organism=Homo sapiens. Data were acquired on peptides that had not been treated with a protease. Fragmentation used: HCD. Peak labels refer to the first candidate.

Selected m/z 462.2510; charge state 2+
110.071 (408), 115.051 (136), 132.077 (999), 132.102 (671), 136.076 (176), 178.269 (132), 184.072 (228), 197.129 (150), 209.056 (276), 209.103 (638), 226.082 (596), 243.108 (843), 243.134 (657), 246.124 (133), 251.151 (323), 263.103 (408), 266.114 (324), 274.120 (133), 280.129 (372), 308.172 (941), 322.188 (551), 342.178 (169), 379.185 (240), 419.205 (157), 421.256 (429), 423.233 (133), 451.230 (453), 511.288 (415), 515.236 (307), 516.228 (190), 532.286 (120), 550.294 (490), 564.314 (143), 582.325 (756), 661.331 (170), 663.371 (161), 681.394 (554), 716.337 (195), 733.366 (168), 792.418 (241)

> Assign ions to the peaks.
y1 = 132.102 | y4 = 511.288 | y5 = 582.325 | y6 = 681.394 | b2 = 243.108 | b3 = 342.178 | y2-H2O = 243.134 | y5-H2O = 564.314 | b2-NH3 = 226.082 | internal VAH = 308.172 | internal AHL = 322.188 | internal VAHL = 421.256 | internal AHLE = 451.230 | imm(H) = 110.071

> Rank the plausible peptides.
{"NQVAHLEL": 0.99}

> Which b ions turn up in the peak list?
b2 and b3.

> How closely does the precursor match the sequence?
Error +0.2 ppm vs. calculated m/z 462.2509.

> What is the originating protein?
Sperm-associated antigen 5 (SPAG5, Q96R06), residues 810 to 817.